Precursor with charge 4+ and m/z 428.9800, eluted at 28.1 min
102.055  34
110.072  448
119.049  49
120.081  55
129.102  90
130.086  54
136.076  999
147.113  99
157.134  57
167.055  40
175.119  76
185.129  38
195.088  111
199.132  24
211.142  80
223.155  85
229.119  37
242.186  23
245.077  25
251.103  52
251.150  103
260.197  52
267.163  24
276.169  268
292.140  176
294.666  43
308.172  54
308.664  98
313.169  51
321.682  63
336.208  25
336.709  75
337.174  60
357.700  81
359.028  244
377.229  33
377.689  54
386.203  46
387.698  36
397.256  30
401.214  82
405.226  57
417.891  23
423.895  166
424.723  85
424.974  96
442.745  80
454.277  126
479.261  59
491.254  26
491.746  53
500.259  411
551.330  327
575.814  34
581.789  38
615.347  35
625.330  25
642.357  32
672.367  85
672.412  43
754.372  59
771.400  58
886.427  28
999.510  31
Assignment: KRIEDELDYPGHIK 99%
Chemical formula: C76H121N21O24 | Calculated monoisotopic mass: 1711.8893 Da | Matched intensity: 73% | Species: Bacillus subtilis | Observed mass: 1711.891 Da | Order not shown by the fragments: K1-D5
Identified fragments: imm. E 102.055 | imm. H 110.072 | y1-18 129.102 | y1-17 130.086 | imm. Y 136.076 | y1 147.113 | internal-GH 195.088 | y3^2+ 199.132 | internal-HI-28 223.155 | internal-LD 229.119 | y2-18 242.186 | internal-ED 245.077 | internal-HI 251.150 | y2 260.197 | y5^2+ 276.169 | internal-PGH 292.140 | internal-GHI 308.172 | b5-17^2+ 313.169 | b5^2+ 321.682 | y6^2+ 357.700 | b6-17^2+ 377.689 | b6^2+ 386.203 | y3 397.256 | internal-PGHI 405.226 | parent-17^4+ 424.723 | parent-17^4+ isotope 424.974 | b7^2+ 442.745 | y4 454.277 | b8-18^2+ 491.254 | b8-17^2+ 491.746 | b8^2+ 500.259 | y5 551.330 | b9^2+ 581.789 | b5-17 625.330 | b5 642.357 | b6-17 754.372 | b6 771.400 | b8 999.510

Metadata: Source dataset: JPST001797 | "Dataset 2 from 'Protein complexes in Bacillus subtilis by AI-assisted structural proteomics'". Sample from Bacillus subtilis subsp. subtilis str. 168. Protein digestion was performed with trypsin. Acquired on Q Exactive HF.